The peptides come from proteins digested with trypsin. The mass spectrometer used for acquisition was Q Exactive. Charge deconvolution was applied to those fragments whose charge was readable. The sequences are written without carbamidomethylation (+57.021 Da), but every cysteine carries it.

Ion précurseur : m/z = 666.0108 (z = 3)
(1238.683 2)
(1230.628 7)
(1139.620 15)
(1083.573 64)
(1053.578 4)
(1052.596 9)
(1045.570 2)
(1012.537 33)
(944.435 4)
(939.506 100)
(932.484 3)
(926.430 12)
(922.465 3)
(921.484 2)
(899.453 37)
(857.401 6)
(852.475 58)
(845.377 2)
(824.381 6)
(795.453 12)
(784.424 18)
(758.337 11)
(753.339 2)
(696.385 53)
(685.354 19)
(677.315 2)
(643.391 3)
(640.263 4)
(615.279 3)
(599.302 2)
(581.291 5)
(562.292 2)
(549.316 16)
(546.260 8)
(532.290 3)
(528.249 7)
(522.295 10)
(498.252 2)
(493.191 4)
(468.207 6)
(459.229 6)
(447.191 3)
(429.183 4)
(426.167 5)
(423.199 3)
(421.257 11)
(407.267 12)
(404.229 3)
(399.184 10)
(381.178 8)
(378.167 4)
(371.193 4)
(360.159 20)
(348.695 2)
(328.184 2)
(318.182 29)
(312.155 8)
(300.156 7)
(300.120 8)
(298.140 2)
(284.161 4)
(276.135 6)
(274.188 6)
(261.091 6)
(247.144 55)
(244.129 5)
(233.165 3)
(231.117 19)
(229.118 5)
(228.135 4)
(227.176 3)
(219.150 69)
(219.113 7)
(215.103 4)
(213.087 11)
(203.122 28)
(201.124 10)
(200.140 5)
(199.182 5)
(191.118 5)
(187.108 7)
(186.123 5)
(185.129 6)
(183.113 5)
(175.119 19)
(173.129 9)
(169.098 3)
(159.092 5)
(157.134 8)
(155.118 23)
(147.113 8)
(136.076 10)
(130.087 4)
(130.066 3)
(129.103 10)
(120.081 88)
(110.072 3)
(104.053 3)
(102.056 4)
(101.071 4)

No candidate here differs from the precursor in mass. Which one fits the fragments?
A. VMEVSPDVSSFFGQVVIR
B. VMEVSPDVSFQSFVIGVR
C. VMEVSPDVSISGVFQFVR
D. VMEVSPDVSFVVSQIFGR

Best fit: C
In terms of matched b and y ions, the counts are 11 for A, 12 for B, 19 for C and 11 for D.

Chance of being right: 0.99
Explained peaks:
m/z 101.071: Imm-Q
m/z 102.056: Imm-E
m/z 104.053: Imm-M
m/z 120.081: Imm-F
m/z 169.098: internal VS-H2O
m/z 173.129: internal SI-CO
m/z 175.119: y1
m/z 183.113: internal SI-H2O
m/z 187.108: internal VS
m/z 201.124: internal SI
m/z 203.122: a2
m/z 213.087: internal PD
m/z 215.103: internal DV
m/z 219.150: internal VF-CO
m/z 229.118: internal EV
m/z 231.117: b2
m/z 244.129: internal SGV
m/z 247.144: internal VF
m/z 261.091: internal ME
m/z 274.188: y2
m/z 276.135: internal FQ
m/z 284.161: internal VSP
m/z 300.120: internal SPD
m/z 312.155: internal PDV
m/z 348.695: y5++
m/z 360.159: b3
m/z 404.229: y3-NH3
m/z 421.257: y3
m/z 447.191: internal MEVS
m/z 459.229: b4
m/z 528.249: b5-H2O
m/z 532.290: y4-NH3
m/z 546.260: b5
m/z 549.316: y4
m/z 599.302: internal PDVSIS
m/z 696.385: y5
m/z 758.337: b7
m/z 795.453: y6
m/z 852.475: y7
m/z 857.401: b8
m/z 926.430: b9-H2O
m/z 939.506: y8
m/z 944.435: b9
m/z 1052.596: y9
m/z 1139.620: y10
m/z 1238.683: y11